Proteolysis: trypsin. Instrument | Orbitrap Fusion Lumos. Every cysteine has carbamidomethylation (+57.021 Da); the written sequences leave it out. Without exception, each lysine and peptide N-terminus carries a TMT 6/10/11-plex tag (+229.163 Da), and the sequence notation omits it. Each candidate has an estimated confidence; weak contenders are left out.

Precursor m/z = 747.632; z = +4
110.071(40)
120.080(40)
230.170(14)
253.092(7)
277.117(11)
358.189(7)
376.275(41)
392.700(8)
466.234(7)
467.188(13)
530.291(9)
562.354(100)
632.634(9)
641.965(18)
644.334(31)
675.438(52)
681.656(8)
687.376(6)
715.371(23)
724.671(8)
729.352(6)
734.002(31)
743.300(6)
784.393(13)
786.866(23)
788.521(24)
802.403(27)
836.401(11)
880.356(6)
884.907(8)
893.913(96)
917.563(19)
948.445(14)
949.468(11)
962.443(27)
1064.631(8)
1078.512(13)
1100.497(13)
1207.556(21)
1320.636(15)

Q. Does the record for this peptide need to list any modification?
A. The answer is no.

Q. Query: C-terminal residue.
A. K, that is, lysine.

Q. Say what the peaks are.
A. 376.275 (y1), 562.354 (y2), 675.438 (y3), 788.521 (y4), 917.563 (y5), 1064.631 (y6), 530.291 (b3), 644.334 (b4), 715.371 (b5), 802.403 (b6), 949.468 (b7), 1078.512 (b8), 1207.556 (b9), 1320.636 (b10), 729.352 (b11(2+)), 786.866 (b12(2+)), 836.401 (b13(2+)), 893.913 (b14(2+)), 962.443 (b15(2+)), 641.965 (b15(3+)), 1100.497 (b17(2+)), 734.002 (b17(3+)), 784.393 (b6-H2O), 884.907 (b14-H2O(2+)), 687.376 (a5), 253.092 (int HD), 277.117 (int FE), 467.188 (int HDVD), 110.071 (Imm-H), 120.080 (Imm-F), 230.170 (tag ion)

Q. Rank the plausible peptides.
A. GGWNASFEELHDVDHFEIIWK, confident, 99%

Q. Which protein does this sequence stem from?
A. BD-FAE-like domain-containing protein (AFMID, A0ABI7ZWC9), residues 303 to 323.